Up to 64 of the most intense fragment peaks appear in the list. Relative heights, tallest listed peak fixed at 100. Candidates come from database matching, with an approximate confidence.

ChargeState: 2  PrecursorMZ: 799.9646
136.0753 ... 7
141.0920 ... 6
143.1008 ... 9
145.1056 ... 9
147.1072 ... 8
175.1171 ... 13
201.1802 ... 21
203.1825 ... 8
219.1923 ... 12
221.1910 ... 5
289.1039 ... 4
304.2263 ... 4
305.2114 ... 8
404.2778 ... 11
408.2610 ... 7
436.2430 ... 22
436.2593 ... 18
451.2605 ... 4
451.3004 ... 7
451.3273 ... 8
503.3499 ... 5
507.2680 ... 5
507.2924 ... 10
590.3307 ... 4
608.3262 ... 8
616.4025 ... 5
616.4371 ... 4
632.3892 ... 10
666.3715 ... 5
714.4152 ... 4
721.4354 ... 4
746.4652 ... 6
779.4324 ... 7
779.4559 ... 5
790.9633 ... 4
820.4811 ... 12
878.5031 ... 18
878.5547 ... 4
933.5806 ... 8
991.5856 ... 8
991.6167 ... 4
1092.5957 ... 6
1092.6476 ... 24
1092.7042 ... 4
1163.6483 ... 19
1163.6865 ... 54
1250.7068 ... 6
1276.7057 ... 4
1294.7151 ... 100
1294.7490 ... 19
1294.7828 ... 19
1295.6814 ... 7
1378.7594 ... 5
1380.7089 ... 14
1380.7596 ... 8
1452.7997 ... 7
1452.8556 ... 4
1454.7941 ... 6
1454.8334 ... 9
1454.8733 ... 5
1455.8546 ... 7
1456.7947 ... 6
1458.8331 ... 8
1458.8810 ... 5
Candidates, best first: {"(itraq8)-MATIVLQSYLR": 0.99}
Elemental formula: C65[13C]7H123N18[15N]O19S; Calculated mass: 1597.9169 Da; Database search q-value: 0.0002; Protein match: Myosin VA (MYO5A, A0ABI7XB89); Residues: 839-849; Organism: Felis catus; Measured neutral mass: 1597.915 Da; Order taken from the database: Q7-S8, Y9-L10
Assigned peaks: 136.0753 [imm Y] | 175.1171 [y1] | 305.2114 [tag ion] | 408.2610 [a1] | 436.2593 [b1] | 451.2605 [y3] | 507.2924 [b2] | 590.3307 [b3-H2O] | 608.3262 [b3] | 721.4354 [b4] | 779.4324 [y6] | 790.9633 [parent-H2O 2+] | 820.4811 [b5] | 878.5031 [y7] | 933.5806 [b6] | 991.5856 [y8] | 1092.6476 [y9] | 1163.6865 [y10] | 1294.7151 [b9-NH3]

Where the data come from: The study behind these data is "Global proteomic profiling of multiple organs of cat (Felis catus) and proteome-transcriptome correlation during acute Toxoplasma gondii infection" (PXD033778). The origin of the sample is Felis catus. The sample: time: 7 days post-infection. The sample was digested using trypsin. Measurements were performed with TripleTOF 5600 as the instrument.